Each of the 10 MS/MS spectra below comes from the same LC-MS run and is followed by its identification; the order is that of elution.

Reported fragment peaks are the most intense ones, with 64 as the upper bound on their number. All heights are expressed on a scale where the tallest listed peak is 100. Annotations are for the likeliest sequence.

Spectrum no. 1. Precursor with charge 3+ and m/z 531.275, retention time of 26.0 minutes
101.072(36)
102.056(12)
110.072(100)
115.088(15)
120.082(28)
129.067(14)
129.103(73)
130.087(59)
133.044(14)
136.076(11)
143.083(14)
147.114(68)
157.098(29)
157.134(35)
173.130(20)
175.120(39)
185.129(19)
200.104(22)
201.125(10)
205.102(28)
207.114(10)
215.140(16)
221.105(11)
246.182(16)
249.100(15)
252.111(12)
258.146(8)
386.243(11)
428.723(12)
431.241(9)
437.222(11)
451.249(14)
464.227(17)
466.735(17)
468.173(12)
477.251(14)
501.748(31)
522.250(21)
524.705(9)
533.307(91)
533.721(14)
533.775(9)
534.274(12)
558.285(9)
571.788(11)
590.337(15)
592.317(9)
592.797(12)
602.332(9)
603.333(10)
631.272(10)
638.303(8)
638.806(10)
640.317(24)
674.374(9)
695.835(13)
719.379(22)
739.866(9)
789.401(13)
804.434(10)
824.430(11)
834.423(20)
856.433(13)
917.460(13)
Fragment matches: {"147.11": "y1", "246.18": "y2", "477.25": "y4", "590.34": "y5", "719.38": "y6", "856.43": "y7", "428.72": "y7^2", "571.79": "y10^2", "640.32": "y11^2", "739.87": "y13^2", "185.13": "b2", "437.22": "b8^2", "501.75": "b9^2", "558.29": "b10^2", "638.30": "b11^2", "129.10": "y1-H2O", "130.09": "y1-NH3", "695.84": "y12-NH3^2", "157.13": "a2", "101.07": "immonium Q", "102.06": "immonium E", "110.07": "immonium H", "133.04": "immonium C(cam)", "638.81": "b11^2+i"}
Top candidate: LAQHNATHEIC(+57.02)AVK
Confidence: 0.99
Monoisotopic mass: 1590.7937 Da
Protein match: non-specific serine/threonine protein kinase (KIN2, A0A1D8PRN8)

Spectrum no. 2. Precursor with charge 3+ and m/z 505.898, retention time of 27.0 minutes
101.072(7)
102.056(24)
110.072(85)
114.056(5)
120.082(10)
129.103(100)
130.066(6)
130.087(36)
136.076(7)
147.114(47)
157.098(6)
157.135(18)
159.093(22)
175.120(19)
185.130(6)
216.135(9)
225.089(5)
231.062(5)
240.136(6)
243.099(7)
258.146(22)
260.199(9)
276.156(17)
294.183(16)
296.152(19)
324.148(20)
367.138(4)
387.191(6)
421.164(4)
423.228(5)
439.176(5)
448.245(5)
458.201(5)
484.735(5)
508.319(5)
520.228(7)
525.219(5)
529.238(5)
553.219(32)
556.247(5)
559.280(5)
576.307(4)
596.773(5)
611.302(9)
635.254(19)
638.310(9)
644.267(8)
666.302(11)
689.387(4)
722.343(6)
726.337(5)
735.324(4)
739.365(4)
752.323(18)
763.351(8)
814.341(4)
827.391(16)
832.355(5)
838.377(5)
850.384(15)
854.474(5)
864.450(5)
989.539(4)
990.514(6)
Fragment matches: {"147.11": "y1", "276.16": "y2", "520.23": "y4", "635.25": "y5", "763.35": "y6", "850.38": "y7", "596.77": "y11^2", "324.15": "b2", "439.18": "b3", "553.22": "b5", "666.30": "b6", "556.25": "b10^2", "129.10": "y1-H2O", "130.09": "y1-NH3", "258.15": "y2-H2O", "387.19": "y3-H2O", "421.16": "b3-H2O", "735.32": "b7-H2O", "296.15": "a2", "638.31": "a6", "216.14": "int. SK", "231.06": "int. DD", "102.06": "immonium E", "110.07": "immonium H", "159.09": "immonium W"}
Top candidate: HWDGGISKDDEEK
Confidence: 0.99
Monoisotopic mass: 1514.6638 Da
Protein match: Sterol 24-C-methyltransferase (ERG6, O74198)

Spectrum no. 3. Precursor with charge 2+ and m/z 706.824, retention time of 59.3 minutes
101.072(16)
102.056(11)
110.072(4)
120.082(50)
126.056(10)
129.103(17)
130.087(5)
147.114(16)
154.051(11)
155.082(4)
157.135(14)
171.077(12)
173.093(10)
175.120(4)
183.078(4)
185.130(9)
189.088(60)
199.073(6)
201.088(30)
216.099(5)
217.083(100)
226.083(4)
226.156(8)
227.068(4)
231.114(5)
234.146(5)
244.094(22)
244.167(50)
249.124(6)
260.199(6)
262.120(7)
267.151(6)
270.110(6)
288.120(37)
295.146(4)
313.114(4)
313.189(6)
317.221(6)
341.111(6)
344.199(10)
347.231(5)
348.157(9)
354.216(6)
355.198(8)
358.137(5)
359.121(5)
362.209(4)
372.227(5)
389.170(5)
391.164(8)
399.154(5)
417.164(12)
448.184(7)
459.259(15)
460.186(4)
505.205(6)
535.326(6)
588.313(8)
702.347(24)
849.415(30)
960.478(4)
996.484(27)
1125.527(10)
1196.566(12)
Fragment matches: {"147.11": "y1", "244.17": "y2", "372.23": "y3", "459.26": "y4", "702.35": "y6", "849.42": "y7", "996.48": "y8", "1125.53": "y9", "1196.57": "y10", "217.08": "b2", "288.12": "b3", "417.16": "b4", "129.10": "y1-H2O", "130.09": "y1-NH3", "226.16": "y2-H2O", "354.22": "y3-H2O", "355.20": "y3-NH3", "199.07": "b2-H2O", "270.11": "b3-H2O", "399.15": "b4-H2O", "189.09": "a2", "389.17": "a4", "173.09": "int. EA-CO", "183.08": "int. EA-H2O", "201.09": "int. EA", "216.10": "int. SQ", "226.08": "int. NE-H2O", "244.09": "int. NE", "262.12": "int. FN", "267.15": "int. FF-CO", "295.15": "int. FF", "348.16": "int. AEF", "391.16": "int. FNE", "101.07": "immonium Q", "102.06": "immonium E", "120.08": "immonium F"}
Top candidate: SEAEFFNESQPK
Confidence: 0.99
Monoisotopic mass: 1411.6256 Da
Protein match: Large ribosomal subunit protein eL6 (RPL6, A0A1D8PCX8)

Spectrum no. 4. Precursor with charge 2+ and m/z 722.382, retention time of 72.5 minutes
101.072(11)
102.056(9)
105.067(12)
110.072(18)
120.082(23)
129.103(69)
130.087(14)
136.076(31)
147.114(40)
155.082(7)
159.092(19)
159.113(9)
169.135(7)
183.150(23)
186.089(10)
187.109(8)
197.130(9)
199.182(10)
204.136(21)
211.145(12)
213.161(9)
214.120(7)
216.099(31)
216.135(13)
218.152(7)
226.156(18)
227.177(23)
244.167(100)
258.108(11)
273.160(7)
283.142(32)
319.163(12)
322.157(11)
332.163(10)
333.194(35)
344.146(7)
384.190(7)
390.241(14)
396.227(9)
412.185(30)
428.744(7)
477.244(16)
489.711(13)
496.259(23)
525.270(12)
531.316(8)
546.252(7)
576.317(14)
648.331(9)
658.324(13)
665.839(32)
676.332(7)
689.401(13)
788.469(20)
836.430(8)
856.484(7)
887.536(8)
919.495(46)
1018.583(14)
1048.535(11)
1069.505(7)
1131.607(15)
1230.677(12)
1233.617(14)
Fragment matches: {"147.11": "y1", "244.17": "y2", "531.32": "y5", "919.50": "y9", "1048.54": "y10", "1233.62": "y12", "665.84": "y13^2", "211.15": "b2", "396.23": "b4", "525.27": "b5", "129.10": "y1-H2O", "130.09": "y1-NH3", "226.16": "y2-H2O", "1069.51": "b11-H2O", "183.15": "a2", "283.14": "int. PGQ", "412.19": "int. PGQE", "101.07": "immonium Q", "102.06": "immonium E", "120.08": "immonium F"}
Top candidate: LPGQEPSGFSSLPK
Confidence: 0.99
Monoisotopic mass: 1442.7405 Da
Protein match: Mcu1p (MCU1, Q5AKZ4)

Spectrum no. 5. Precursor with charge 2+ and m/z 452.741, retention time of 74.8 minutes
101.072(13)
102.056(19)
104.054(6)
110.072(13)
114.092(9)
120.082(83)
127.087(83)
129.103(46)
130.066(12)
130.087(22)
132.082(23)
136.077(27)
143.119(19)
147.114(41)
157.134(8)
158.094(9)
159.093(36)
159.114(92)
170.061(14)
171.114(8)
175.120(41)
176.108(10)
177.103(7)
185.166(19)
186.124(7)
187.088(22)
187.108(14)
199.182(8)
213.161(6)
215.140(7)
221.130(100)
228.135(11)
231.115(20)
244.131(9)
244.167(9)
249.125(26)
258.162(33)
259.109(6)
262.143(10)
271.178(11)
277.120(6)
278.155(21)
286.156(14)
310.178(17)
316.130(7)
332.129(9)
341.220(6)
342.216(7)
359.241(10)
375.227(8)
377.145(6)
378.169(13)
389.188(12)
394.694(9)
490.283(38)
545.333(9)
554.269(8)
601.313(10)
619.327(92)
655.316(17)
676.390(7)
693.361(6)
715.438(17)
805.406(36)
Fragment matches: {"175.12": "y1", "359.24": "y3", "490.28": "y4", "619.33": "y5", "805.41": "y6", "286.16": "b2", "158.09": "y1-NH3", "271.18": "y2-NH3", "342.22": "y3-NH3", "601.31": "y5-H2O", "394.69": "y6-NH3^2", "258.16": "a2", "332.13": "int. EMA", "102.06": "immonium E", "104.05": "immonium M", "159.09": "immonium W"}
Top candidate: VWEMAIR
Confidence: 0.99
Monoisotopic mass: 903.4637 Da
Protein match: ADP-ribose diphosphatase (YSA1, Q5ADP5)

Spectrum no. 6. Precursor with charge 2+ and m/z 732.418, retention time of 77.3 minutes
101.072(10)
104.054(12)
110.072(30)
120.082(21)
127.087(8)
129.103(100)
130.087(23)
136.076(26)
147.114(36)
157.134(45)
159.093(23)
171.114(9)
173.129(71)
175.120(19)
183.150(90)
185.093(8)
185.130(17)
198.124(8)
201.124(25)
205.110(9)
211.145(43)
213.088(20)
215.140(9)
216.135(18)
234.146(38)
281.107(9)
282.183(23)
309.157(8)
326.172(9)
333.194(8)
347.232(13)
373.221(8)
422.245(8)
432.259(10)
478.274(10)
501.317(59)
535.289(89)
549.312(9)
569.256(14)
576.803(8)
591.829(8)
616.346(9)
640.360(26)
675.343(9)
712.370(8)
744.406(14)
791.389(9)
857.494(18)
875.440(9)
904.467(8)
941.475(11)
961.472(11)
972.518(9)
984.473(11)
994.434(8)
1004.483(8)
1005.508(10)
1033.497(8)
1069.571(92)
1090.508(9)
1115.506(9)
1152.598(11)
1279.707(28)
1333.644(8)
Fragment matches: {"147.11": "y1", "501.32": "y4", "616.35": "y5", "744.41": "y6", "857.49": "y7", "972.52": "y8", "1069.57": "y9", "535.29": "y9^2", "591.83": "y10^2", "1279.71": "y11", "640.36": "y11^2", "185.13": "b2", "282.18": "b3", "129.10": "y1-H2O", "130.09": "y1-NH3", "157.13": "a2", "326.17": "int. LPD", "101.07": "immonium Q"}
Top candidate: AIPLPDLQDPTRK
Confidence: 0.99
Monoisotopic mass: 1462.8144 Da
Protein match: Ammonium permease (FRP3, A0A1D8PHP8)

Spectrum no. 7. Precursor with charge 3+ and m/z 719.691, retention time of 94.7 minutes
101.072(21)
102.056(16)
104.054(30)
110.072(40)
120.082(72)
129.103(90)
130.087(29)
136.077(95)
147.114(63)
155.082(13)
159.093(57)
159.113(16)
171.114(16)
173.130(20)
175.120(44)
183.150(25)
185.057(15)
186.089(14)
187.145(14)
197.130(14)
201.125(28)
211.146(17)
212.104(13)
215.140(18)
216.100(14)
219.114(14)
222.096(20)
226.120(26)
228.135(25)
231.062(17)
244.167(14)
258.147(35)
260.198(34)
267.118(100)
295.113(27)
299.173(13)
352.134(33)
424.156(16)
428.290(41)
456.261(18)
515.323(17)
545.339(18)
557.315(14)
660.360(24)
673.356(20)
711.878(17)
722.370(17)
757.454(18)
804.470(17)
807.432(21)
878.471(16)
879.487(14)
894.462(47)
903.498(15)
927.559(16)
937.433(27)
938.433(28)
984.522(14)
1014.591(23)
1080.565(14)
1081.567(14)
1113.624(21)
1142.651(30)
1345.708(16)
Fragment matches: {"147.11": "y1", "260.20": "y2", "660.36": "y6", "807.43": "y7", "894.46": "y8", "1080.57": "y10", "1345.71": "y13", "673.36": "y13^2", "231.06": "b2", "129.10": "y1-H2O", "130.09": "y1-NH3", "258.15": "int. ASV", "120.08": "immonium F", "1081.57": "y10+i"}
Top candidate: DDGPNANKPPASVSFDGLDIK
Confidence: 0.90
Monoisotopic mass: 2156.0386 Da
Protein match: Uncharacterized protein (SNF12, A0A1D8PHT4)
Likely also present: MYGASGIELSPLAK (2+), giving b2 295.11, b3 352.13, y4 428.29, y5 515.32, y7 757.45, y9 927.56, y10 1014.59, y12 1142.65

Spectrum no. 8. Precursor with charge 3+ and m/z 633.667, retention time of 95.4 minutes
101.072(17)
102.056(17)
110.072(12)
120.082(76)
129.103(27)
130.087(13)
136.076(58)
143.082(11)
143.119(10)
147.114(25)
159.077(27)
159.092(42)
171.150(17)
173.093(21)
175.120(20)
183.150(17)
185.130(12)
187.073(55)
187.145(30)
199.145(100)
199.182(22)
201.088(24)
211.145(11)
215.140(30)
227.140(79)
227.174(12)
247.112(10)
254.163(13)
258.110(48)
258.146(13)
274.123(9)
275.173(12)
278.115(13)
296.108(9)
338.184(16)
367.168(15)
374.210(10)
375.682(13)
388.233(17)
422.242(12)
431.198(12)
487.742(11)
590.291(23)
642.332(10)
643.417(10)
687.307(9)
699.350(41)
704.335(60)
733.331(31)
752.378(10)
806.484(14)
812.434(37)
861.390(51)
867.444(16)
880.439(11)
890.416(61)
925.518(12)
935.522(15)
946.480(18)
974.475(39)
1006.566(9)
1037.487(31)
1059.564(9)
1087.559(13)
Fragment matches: {"147.11": "y1", "275.17": "y2", "422.24": "y3", "642.33": "y5", "699.35": "y6", "812.43": "y7", "925.52": "y8", "254.16": "b2", "733.33": "b6", "367.17": "b6^2", "861.39": "b7", "431.20": "b7^2", "974.48": "b8", "487.74": "b8^2", "1087.56": "b9", "129.10": "y1-H2O", "130.09": "y1-NH3", "258.15": "y2-NH3", "946.48": "a8", "1059.56": "a9", "278.12": "int. GGY", "101.07": "immonium Q", "120.08": "immonium F", "136.08": "immonium Y"}
Top candidate: RPYSNDQLILGGYFQK
Confidence: 0.99
Monoisotopic mass: 1897.9686 Da
Protein match: Ifg3p (IFG3, A0A1D8PMX7)

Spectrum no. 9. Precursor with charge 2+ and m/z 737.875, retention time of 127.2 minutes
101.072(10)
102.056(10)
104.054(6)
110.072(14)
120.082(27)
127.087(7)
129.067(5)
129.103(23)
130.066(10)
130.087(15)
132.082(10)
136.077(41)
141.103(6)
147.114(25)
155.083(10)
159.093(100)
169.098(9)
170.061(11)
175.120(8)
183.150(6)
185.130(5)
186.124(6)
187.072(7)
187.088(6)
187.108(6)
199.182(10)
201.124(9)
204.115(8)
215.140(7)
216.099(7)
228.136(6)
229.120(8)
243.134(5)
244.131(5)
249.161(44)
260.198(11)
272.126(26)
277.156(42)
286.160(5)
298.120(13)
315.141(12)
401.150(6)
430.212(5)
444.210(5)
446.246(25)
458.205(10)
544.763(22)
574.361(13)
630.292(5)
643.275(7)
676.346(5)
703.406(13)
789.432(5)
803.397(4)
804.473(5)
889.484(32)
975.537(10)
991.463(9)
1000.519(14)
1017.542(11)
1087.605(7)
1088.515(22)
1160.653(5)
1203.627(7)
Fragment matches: {"147.11": "y1", "260.20": "y2", "574.36": "y5", "703.41": "y6", "889.48": "y7", "1017.54": "y8", "1203.63": "y9", "272.13": "b3", "458.21": "b4", "129.10": "y1-H2O", "130.09": "y1-NH3", "1000.52": "y8-NH3", "244.13": "a3", "430.21": "a4", "444.21": "int. ESNL", "101.07": "immonium Q", "102.06": "immonium E", "159.09": "immonium W"}
Top candidate: GDVWQWESNLIK
Confidence: 0.99
Monoisotopic mass: 1473.7252 Da
Protein match: RNA polymerase II subunit A C-terminal domain phosphatase (CAALFM_C307460WA, Q5ADU9)

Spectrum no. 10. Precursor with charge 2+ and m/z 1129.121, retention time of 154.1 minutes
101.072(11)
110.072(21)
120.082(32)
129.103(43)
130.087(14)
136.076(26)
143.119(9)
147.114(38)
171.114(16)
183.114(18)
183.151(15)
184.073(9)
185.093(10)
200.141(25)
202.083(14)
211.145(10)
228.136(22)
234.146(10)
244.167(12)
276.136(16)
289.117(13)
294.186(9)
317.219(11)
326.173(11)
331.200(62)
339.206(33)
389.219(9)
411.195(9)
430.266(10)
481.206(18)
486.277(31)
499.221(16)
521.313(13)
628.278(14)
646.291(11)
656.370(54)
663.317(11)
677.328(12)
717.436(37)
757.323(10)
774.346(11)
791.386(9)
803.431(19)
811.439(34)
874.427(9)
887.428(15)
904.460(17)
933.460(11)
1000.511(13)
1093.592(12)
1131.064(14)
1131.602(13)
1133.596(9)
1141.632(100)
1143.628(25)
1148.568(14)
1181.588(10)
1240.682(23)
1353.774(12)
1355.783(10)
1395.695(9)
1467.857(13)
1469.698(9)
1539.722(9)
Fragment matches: {"147.11": "y1", "234.15": "y2", "331.20": "y3", "430.27": "y4", "656.37": "y6", "803.43": "y7", "1141.63": "y10", "1240.68": "y11", "1353.77": "y12", "228.14": "b2", "663.32": "b6", "791.39": "b7", "904.46": "b8", "129.10": "y1-H2O", "130.09": "y1-NH3", "411.20": "b4-H2O", "499.22": "b5-NH3", "646.29": "b6-NH3", "774.35": "b7-NH3", "887.43": "b8-NH3", "1000.51": "b9-NH3", "101.07": "a1", "200.14": "a2", "183.15": "int. PI-CO", "184.07": "int. SN-H2O", "185.09": "int. PS", "202.08": "int. SN", "211.15": "int. PI", "276.14": "int. FQ", "289.12": "int. SNS", "326.17": "int. PEV", "339.21": "int. PIQ", "389.22": "int. FQI", "486.28": "int. PIQF", "120.08": "immonium F"}
Top candidate: QVSNSFQILVPIQFPEVPSK
Confidence: 0.99
Monoisotopic mass: 2256.2154 Da
Protein match: DNA-directed RNA polymerase (RPO41, A0A1D8PCA4)

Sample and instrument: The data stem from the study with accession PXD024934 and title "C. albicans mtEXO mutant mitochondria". Organism of origin: Candida albicans. The study examines how loss of the main mitochondrial RNA-degrading complex (mtEXO) changes the mitochondrial proteome of Candida albicans. Proteins from mitochondria isolated from mutant and control strains were compared by LC-MS/MS. Conditions of this sample: material: isolated mitochondria; extract: FASP trypsin digest. The digestion used trypsin. Measured on LTQ Orbitrap Elite (HCD).